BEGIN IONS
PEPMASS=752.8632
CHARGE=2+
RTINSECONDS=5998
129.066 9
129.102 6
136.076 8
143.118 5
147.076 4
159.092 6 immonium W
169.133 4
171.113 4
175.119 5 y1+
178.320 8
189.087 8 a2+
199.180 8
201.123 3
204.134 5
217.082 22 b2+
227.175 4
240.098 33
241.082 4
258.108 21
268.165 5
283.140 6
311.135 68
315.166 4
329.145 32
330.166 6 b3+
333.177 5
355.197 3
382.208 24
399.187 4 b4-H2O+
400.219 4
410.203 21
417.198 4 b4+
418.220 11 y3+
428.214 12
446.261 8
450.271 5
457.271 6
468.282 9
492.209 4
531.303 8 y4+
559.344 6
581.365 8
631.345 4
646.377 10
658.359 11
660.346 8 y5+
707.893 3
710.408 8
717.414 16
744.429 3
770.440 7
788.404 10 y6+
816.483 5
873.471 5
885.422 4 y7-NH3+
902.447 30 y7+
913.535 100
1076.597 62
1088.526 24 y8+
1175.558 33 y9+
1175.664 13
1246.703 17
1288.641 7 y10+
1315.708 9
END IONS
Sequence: SELSWNQELGWR - very strong
PTMs: none | Share of listed intensity explained: 23% | Cleavages seen: 9 of 11 | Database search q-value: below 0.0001 | Measured neutral mass: 1503.712 Da | Residues the ladder does not order: S1-E2, G10-W11
Probably co-isolated: EQAVYPVASLIEGK, 2+, precursor 752.41. Ions: 204.134 is y2+, 258.108 is b2+, 329.145 is b3+, 333.177 is y3+, 428.214 is b4+, 446.261 is y4+, 559.344 is y5+, 646.377 is y6+, 717.414 is y7+, 816.483 is y8+, 913.535 is y9+, 1076.597 is y10+, 1175.664 is y11+, 1246.703 is y12+

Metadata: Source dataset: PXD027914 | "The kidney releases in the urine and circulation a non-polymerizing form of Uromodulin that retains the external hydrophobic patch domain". Sample conditions: organism: Homo sapiens; method: Orbitrap Fusion Lumos, trypsin digest, EThcD. The peptides come from proteins digested with trypsin. Method used for fragmentation: HCD.